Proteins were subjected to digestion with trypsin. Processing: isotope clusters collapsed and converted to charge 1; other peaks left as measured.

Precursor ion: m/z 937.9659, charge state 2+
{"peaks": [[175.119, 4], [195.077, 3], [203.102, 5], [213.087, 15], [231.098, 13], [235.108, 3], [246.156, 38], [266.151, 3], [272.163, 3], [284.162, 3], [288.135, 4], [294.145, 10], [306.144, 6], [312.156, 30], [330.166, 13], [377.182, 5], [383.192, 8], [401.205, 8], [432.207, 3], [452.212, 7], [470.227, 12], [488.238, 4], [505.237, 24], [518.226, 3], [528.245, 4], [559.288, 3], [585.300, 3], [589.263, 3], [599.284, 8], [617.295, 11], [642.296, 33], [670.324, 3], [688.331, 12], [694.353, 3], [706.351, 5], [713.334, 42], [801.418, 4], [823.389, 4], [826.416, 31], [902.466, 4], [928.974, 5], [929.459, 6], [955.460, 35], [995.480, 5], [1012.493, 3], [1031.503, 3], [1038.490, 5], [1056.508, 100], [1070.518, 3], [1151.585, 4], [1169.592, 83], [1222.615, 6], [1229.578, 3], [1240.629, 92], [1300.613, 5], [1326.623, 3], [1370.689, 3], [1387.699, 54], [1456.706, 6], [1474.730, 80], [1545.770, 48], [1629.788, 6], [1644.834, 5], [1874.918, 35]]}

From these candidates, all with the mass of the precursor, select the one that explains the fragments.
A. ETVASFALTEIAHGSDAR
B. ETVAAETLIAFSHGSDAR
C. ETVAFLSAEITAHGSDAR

Choice A (ETVASFALTEIAHGSDAR). b and y ions matched: 22 for A, 12 for B and 14 for C.

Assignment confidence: almost certain, 99%
Peak assignments:
175.119  y1
203.102  a2
213.087  b2-H2O
231.098  b2
235.108  internal SF
246.156  y2
272.163  internal TVA
288.135  internal ASF-H2O
306.144  internal ASF
312.156  b3-H2O
330.166  b3
377.182  internal ASFA
383.192  b4-H2O
401.205  b4
470.227  b5-H2O
488.238  b5
505.237  y5
585.300  y11++
617.295  b6-H2O
642.296  y6
688.331  b7-H2O
694.353  y13++
713.334  y7
801.418  b8-H2O
826.416  y8
902.466  b9-H2O
929.459  prec-NH3++
955.460  y9
1031.503  b10-H2O
1038.490  y10-H2O
1056.508  y10
1151.585  y11-H2O
1169.592  y11
1222.615  y12-H2O
1240.629  y12
1370.689  b13
1387.699  y13
1474.730  y14
1545.770  y15
1629.788  b16
1644.834  y16
1874.918  prec